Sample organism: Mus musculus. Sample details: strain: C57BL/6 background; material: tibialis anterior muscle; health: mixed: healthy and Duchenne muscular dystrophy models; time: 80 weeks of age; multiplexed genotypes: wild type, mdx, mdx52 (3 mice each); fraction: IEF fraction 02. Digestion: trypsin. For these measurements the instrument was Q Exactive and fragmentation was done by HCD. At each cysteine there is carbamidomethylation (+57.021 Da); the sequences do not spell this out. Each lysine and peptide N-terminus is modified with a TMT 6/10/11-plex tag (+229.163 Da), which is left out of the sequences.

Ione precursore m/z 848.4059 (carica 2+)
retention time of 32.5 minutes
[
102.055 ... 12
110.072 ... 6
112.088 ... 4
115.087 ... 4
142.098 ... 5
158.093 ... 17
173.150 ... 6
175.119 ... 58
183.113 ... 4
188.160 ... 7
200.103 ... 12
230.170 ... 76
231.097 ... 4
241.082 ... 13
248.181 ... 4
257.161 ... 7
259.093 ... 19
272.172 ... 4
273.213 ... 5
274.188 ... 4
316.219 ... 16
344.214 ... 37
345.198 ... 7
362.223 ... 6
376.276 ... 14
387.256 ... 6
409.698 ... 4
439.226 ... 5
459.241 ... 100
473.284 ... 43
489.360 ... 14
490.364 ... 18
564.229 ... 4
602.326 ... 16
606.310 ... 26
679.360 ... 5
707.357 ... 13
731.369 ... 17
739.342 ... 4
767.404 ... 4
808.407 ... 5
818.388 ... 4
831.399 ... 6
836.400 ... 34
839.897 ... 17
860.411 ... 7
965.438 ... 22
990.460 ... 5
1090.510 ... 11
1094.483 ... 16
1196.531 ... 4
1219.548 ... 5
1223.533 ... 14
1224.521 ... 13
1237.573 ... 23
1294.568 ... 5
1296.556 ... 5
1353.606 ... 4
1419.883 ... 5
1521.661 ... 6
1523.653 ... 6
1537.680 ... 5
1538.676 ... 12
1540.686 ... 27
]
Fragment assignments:
| m/z | ion |
|---|---|
| 102.055 | imm(E) |
| 112.088 | imm(R-NH3) |
| 158.093 | y1-NH3 |
| 175.119 | y1 |
| 200.103 | AQ internal |
| 230.170 | whole tag |
| 231.097 | TE internal |
| 241.082 | EE-H2O internal |
| 257.161 | y2-NH3 |
| 259.093 | EE internal |
| 274.188 | y2 |
| 316.219 | a1 |
| 344.214 | b1 |
| 459.241 | b2 |
| 473.284 | y4 |
| 602.326 | y5 |
| 606.310 | b3 |
| 679.360 | a4 |
| 707.357 | b4 |
| 731.369 | y6 |
| 808.407 | a5 |
| 818.388 | b5-H2O |
| 836.400 | b5 |
| 839.897 | precursor-NH3^2 |
| 860.411 | y7 |
| 965.438 | b6 |
| 1090.510 | y9 |
| 1094.483 | b7 |
| 1223.533 | b8 |
| 1237.573 | y10 |
| 1294.568 | b9 |
Candidates: {"NDFTEEEEAQVR": 0.99}
PTMs: only the fixed ones
Calculated mass: 1694.7950 Da
Mass error: +1.3 ppm
Cleavages seen: 11 of 11
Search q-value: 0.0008
Organism: Mus musculus
Neutral mass: 1694.797 Da
Residues the ladder does not order: none